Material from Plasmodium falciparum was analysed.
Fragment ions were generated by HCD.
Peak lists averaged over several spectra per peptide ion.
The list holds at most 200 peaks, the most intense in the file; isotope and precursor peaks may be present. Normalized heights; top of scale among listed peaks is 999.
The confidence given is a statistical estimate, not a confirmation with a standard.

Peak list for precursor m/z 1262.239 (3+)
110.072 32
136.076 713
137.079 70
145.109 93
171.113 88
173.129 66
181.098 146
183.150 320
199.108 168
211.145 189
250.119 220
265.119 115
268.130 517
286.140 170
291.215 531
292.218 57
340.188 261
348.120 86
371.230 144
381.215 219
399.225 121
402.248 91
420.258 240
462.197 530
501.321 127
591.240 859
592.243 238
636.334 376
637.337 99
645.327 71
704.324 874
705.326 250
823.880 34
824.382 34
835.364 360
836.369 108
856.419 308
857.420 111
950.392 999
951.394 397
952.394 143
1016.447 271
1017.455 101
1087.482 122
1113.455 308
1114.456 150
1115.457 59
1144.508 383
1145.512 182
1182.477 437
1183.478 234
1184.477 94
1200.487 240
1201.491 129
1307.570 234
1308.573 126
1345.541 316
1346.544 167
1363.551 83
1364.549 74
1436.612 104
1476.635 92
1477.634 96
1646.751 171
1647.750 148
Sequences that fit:
#1 (itraq4)-DSDEIMDYSYIPTSIYTPIEYGAC(cam)GYSEEK(itraq4)	99%
Modifications: an iTRAQ 4-plex tag on the N-terminus, carbamidomethylation on C24 and an iTRAQ 4-plex tag on K30 | Monoisotopic mass: 3783.6939 Da | Backbone bonds with an ion: 19 of 29 | Species: Plasmodium falciparum | Order taken from the database: D1-D3, P12-T17, P18-I19, G25-Y26, S27-E28
Fragment assignments: 950.39 (b7), 704.32 (b5), 591.24 (b4), 136.08 (Imm-Y), 291.22 (y1), 462.20 (b3), 268.13 (internal PTS-H2O), 1182.48 (b9-H2O), 951.39 (b7 M+1), 1144.51 (y9), 636.33 (y4), 835.36 (b6), 183.15 (internal IP-CO), 1345.54 (b10-H2O), 1113.46 (b8), 856.42 (y6), 1016.45 (y7), 340.19 (internal PIE), 705.33 (b5 M+1), 420.26 (y2), 1200.49 (b9), 592.24 (b4 M+1), 1307.57 (y10), 1183.48 (b9-H2O M+1), 211.15 (internal IP), 1145.51 (y9 M+1), 1646.75 (y13), 286.14 (internal PTS), 199.11 (internal PT), 1346.54 (b10-H2O M+1), 1114.46 (b8 M+1), 1647.75 (y13 M+1), 181.10 (internal PT-H2O), 952.39 (b7 M+2), 1201.49 (b9 M+1), 1308.57 (y10 M+1), 1087.48 (y8), 399.23 (internal IPTS), 265.12 (internal YT), 857.42 (y6 M+1), 836.37 (b6 M+1), 1436.61 (y11), 1017.46 (y7 M+1), 637.34 (y4 M+1), 1477.63 (b11 M+1), 1184.48 (b9-H2O M+2), 145.11 (whole tag), 1476.64 (b11), 402.25 (y2-H2O), 171.11 (internal PT-CO), 1363.55 (b10), 1364.55 (b10 M+1), 137.08 (Imm-Y M+1), 1115.46 (b8 M+2), 292.22 (y1 M+1), 824.38 (y13^2+ M+1), 823.88 (y13^2+)